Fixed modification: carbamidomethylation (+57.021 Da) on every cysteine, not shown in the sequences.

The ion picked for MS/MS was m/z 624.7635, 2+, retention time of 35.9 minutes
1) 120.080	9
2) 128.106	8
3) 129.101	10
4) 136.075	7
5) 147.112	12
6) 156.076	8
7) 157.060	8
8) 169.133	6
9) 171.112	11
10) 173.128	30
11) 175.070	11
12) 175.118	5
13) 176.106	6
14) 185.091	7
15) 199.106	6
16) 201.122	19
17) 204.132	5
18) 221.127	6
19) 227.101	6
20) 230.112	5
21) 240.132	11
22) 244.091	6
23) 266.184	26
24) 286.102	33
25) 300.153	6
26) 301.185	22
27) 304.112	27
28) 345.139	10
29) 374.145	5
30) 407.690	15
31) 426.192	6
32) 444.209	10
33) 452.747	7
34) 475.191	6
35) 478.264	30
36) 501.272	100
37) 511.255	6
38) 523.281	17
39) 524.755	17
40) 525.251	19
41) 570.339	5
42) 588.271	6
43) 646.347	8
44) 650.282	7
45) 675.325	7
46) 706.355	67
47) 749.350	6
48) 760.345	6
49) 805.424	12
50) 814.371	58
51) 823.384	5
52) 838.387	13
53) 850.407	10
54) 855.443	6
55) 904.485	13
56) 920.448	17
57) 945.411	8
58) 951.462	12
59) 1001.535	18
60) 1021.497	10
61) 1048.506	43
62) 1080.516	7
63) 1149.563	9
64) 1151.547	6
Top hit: SSEMPELTSMH - high
Calculated mass: 1247.5162 Da | Error: -3.0 ppm | Matched intensity: 20% | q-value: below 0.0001 | From protein: Myeloperoxidase (MPO, P05164) | Neutral mass: 1247.512 Da | Order not shown by the fragments: P5-E6, S9-M10
Ions assigned: y1 (156.076), b2-H2O (157.060), b2 (175.070), b3-H2O (286.102), b3 (304.112), y3 (374.145), y7++ (407.690), y4 (475.191), y5 (588.271), y7 (814.371), y8 (945.411)

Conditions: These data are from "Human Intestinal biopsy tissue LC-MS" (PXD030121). Derived from Homo sapiens. Experimental condition: material: colon biopsy tissue; clinical group: severe ulcerative colitis; treatment: none (no infliximab history). The proteins underwent trypsin digestion. The mass spectrometer used was Orbitrap Exploris 480, with HCD as the fragmentation method.